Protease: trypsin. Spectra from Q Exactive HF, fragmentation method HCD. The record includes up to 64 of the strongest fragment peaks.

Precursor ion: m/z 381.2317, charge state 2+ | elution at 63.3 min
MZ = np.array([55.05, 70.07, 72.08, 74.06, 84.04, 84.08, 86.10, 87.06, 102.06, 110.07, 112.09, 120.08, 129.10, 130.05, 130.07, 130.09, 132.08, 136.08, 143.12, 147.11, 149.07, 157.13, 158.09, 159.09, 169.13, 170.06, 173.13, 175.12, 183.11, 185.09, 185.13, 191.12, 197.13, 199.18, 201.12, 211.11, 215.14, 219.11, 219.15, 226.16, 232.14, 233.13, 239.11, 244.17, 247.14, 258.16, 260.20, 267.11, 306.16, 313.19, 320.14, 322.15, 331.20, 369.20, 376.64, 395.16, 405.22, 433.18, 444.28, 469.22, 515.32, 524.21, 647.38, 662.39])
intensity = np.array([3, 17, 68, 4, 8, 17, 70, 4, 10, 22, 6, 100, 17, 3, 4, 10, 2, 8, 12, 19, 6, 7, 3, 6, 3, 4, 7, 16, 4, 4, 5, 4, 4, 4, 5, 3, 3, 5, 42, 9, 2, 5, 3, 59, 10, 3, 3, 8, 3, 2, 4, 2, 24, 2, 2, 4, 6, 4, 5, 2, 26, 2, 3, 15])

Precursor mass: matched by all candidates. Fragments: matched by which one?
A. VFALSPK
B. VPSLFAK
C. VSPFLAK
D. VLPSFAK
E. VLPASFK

VFALSPK, option A.

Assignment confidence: confident, 99%
Fragment assignments:
70.07: imm(P)
72.08: imm(V)
84.08: imm(K-17)
86.10: imm(L/I)
120.08: imm(F)
129.10: y1-18
130.09: y1-17
147.11: y1
157.13: int AL-28
173.13: int LS-28
183.11: int LS-18
185.09: int SP
185.13: int AL
191.12: int FA-28
201.12: int LS
219.11: int FA
219.15: a2
226.16: y2-18
244.17: y2
247.14: b2
313.19: y3-18
331.20: y3
444.28: y4
515.32: y5
662.39: y6